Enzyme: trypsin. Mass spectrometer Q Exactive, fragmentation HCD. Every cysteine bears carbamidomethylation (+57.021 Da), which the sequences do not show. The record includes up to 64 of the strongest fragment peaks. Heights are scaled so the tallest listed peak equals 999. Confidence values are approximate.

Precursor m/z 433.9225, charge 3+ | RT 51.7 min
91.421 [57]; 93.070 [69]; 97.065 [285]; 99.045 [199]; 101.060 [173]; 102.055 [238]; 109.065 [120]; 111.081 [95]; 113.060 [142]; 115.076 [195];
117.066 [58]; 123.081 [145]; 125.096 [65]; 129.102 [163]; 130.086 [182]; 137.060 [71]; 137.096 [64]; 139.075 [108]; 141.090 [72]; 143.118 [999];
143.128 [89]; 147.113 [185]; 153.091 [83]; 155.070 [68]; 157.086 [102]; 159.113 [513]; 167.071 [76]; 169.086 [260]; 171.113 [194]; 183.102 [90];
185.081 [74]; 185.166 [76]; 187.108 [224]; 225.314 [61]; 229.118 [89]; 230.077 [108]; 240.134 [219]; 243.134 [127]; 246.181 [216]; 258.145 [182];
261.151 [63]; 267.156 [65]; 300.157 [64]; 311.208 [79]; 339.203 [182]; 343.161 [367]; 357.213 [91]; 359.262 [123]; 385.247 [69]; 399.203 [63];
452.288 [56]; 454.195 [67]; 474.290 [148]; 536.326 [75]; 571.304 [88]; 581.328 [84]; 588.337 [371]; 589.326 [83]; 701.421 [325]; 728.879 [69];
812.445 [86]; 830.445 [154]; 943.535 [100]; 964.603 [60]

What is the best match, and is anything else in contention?
- GLSVLELNDLVK: secure, 99%

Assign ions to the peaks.
102.055 is imm E, 129.102 is y1-H2O, 130.086 is y1-NH3, 143.118 is a2, 147.113 is y1, 159.113 is int(SV-CO), 171.113 is b2, 187.108 is int(SV), 229.118 is int(DL), 230.077 is int(ND), 240.134 is b3-H2O, 243.134 is int(LE), 246.181 is y2, 258.145 is b3, 339.203 is b4-H2O, 343.161 is int(LND), 357.213 is b4, 359.262 is y3, 452.288 is b5-H2O, 474.290 is y4, 571.304 is y5-NH3, 581.328 is b6-H2O, 588.337 is y5, 701.421 is y6, 812.445 is y7-H2O, 830.445 is y7, 943.535 is y8

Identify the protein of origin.
Large ribosomal subunit protein bL12 (rplL, B0MHE4, Anaerostipes caccae), residues 12 to 23.

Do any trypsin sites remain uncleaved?
No.

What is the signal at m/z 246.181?
The peak at m/z 246.181 is assigned to y2, which represents the last 2 residues (VK), charge 1+.

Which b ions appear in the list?
b2, b3 and b4.